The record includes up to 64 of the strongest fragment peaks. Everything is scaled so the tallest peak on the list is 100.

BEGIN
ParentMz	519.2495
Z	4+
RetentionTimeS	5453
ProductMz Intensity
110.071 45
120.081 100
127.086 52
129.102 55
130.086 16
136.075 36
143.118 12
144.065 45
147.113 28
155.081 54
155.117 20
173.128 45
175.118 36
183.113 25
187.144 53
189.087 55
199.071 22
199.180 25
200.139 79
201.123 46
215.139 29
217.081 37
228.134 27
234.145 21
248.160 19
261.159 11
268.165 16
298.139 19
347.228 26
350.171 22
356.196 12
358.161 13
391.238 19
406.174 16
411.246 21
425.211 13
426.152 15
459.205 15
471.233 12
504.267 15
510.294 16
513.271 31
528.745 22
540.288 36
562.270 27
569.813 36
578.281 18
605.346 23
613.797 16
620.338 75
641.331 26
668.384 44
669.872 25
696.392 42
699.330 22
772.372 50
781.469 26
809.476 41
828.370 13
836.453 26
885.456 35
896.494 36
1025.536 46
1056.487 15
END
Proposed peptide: LLGC(cam)QEFAVDLEHHSYR
Match probability: 99%
Not ruled out: none in contention
Calculated mass: 2072.9738 Da
Precursor error: -2.4 ppm
Matched intensity: 23%
Backbone bonds with an ion: 9 of 16
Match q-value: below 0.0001
Neutral mass: 2072.969 Da
Explained peaks:
y1 175.118
y3 425.211
y4 562.270
y5 699.330
y5(2+) 350.171
y6 828.370
y7(2+) 471.233
y8 1056.487
y8(2+) 528.745
y9(2+) 578.281
y10(2+) 613.797
y6-NH3(2+) 406.174
a2 199.180
int(DLE) 358.161
imm. H 110.071
imm. F 120.081
imm. Y 136.075

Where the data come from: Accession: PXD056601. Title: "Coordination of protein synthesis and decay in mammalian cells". The sample was sourced from Mus musculus. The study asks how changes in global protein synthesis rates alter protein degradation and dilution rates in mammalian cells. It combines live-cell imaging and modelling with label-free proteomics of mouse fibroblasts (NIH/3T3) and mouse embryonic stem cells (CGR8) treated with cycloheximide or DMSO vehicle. Digestion protease: trypsin. Setup: Orbitrap Exploris 480, HCD.